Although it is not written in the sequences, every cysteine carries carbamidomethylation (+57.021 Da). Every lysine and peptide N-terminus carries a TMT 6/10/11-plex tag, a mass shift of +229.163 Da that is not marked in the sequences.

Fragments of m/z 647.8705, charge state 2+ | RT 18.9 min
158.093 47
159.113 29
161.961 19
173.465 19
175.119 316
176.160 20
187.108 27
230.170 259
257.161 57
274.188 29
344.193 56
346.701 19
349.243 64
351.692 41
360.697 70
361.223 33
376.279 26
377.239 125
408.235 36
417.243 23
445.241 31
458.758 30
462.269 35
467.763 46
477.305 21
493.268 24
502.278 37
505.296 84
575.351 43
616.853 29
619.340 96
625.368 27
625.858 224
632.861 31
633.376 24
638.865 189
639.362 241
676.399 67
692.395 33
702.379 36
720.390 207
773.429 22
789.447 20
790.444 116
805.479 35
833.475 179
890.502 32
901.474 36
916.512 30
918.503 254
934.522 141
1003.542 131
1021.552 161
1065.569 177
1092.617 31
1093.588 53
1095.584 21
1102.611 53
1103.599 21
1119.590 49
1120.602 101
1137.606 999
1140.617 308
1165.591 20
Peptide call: FQNTLTSVR (99%)
PTMs: only the fixed ones | Molecular formula: C54[13C]4H96N15[15N]O17 | Calculated monoisotopic mass: 1293.7244 Da | Share of listed intensity explained: 56% | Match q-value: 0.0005 | Observed mass: 1293.726 Da
Matched peaks: 175.119: y_1, 230.170: cleaved tag, 918.503: y_8, 639.362: precursor-NH3^2, 720.390: b_4, 638.865: precursor-H2O^2, 833.475: b_5, 1021.552: b_7, 934.522: b_6, 1003.542: b_7-H2O, 377.239: b_1, 790.444: y_7, 619.340: b_3, 505.296: b_2, 676.399: y_6, 349.243: a_1, 257.161: y_2-NH3, 344.193: y_3-NH3, 1102.611: b_8-H2O, 158.093: y_1-NH3, 575.351: y_5, 702.379: b_4-H2O, 901.474: y_8-NH3, 462.269: y_4, 805.479: a_5, 361.223: y_3, 692.395: a_4, 445.241: y_4-NH3, 916.512: b_6-H2O, 159.113: int. SV-CO, 274.188: y_2, 187.108: int. SV, 1103.599: b_8-NH3, 477.305: a_2

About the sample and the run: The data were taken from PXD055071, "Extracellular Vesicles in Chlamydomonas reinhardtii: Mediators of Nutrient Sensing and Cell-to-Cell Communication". Sample species: Chlamydomonas reinhardtii. Conditions of this sample: material: extracellular vesicles from culture medium. Protease: trypsin. Fragmentation by HCD; spectra measured on Orbitrap Fusion.